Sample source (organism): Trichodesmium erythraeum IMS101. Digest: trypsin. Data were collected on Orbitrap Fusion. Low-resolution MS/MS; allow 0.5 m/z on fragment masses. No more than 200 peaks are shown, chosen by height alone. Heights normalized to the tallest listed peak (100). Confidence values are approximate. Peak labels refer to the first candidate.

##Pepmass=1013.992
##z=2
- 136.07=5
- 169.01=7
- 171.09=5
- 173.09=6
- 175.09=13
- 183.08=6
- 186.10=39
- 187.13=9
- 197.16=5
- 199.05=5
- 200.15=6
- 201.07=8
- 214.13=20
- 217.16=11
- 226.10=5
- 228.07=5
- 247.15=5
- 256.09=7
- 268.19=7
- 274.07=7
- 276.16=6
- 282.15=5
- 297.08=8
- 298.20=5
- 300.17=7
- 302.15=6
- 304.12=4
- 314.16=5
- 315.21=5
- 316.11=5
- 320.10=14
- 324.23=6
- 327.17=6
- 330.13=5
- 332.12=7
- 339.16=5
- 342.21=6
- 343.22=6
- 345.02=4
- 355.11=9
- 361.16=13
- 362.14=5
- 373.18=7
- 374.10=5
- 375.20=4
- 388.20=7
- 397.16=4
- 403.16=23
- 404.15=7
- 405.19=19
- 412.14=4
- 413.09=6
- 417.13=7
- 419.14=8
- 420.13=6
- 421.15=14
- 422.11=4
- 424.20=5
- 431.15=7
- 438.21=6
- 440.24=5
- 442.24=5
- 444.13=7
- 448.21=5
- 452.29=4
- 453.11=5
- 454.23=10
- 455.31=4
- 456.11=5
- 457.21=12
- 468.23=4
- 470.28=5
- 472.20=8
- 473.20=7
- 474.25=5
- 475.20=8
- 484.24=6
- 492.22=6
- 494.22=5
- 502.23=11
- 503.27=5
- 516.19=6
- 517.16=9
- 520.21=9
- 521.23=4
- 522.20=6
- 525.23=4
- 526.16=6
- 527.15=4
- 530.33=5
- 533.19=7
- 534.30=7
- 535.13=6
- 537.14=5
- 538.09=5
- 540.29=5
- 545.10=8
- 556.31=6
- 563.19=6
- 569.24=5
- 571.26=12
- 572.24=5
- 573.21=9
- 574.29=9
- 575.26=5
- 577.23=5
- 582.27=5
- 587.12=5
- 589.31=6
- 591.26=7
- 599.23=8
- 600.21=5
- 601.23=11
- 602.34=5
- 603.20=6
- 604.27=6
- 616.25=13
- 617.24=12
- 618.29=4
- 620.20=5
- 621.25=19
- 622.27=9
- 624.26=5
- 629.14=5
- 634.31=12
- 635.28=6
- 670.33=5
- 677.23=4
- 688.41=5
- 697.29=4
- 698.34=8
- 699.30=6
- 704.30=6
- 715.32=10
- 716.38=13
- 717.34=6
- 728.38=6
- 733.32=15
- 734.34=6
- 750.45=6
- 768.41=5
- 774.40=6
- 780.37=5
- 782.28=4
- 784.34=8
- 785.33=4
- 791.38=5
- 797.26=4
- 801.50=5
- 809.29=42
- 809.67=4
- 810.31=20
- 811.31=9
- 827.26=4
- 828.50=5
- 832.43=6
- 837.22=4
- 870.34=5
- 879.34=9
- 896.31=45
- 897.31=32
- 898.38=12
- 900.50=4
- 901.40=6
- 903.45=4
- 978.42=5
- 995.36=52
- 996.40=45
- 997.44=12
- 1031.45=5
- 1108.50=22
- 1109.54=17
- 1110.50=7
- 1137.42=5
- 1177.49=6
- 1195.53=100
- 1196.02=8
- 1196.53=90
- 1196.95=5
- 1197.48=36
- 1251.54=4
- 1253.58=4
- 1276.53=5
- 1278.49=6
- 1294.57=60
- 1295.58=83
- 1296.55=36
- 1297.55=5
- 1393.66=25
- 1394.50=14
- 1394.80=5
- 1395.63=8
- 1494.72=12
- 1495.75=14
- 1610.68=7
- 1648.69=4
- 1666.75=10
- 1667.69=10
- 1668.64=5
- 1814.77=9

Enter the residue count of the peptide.
19 amino acid residues.

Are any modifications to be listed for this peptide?
No, none.

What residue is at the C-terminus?
Residue: arginine (R).

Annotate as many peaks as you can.
175.09 y1 +R, 304.12 y2 +E, 405.19 y3 +T, 534.30 y4 +E, 621.25 y5 +S, 809.29 y7 +GM, 896.31 y8 +S, 995.36 y9 +V, 1108.50 y10 +I, 1195.53 y11 +S, 1294.57 y12 +V, 1393.66 y13 +V, 1494.72 y14 +T, 1666.75 y16 +GD, 214.13 b2 +NV, 361.16 b3 +F, 533.19 b5 +GD, 634.31 b6 +T, 733.32 b7 +V, 832.43 b8 +V, 388.20 y3-NH3, 517.16 y4-NH3, 603.20 y5-H2O, 879.34 y8-NH3, 978.42 y9-NH3, 1177.49 y11-H2O, 197.16 b2-NH3, 343.22 b3-H2O, 616.25 b6-H2O, 715.32 b7-H2O, 716.38 b7-NH3, 901.40 b9-H2O, 186.10 a2, 622.27 y5 iso1, 635.28 b6 iso1, 717.34 b7-NH3 iso1, 897.31 y8 iso1, 1109.54 y10 iso1, 1394.50 y13 iso1, 1667.69 y16 iso1

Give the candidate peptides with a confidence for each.
1. NVFGDTVVSIVSGMSETER (0.99)